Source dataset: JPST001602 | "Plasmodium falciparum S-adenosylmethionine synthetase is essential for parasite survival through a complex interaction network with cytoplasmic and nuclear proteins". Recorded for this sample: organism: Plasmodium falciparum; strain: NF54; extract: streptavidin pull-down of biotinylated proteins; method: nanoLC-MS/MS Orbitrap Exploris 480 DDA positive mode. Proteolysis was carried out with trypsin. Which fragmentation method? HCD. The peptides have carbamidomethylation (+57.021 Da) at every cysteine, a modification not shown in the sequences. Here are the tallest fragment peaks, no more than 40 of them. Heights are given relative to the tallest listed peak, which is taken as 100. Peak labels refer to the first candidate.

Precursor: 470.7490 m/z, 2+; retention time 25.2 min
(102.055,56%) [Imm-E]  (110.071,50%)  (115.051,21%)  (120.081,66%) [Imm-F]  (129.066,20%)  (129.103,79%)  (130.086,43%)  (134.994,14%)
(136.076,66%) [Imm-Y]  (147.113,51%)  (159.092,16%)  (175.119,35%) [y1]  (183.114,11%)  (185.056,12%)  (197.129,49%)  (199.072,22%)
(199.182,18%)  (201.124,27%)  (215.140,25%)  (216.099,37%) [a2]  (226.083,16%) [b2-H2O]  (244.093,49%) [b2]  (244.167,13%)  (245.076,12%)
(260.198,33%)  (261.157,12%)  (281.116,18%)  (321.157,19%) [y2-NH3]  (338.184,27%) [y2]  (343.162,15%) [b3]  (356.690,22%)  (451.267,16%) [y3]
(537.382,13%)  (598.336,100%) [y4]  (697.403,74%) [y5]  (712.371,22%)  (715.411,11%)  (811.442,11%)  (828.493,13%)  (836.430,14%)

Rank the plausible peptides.
1. NEVFIYR, 99%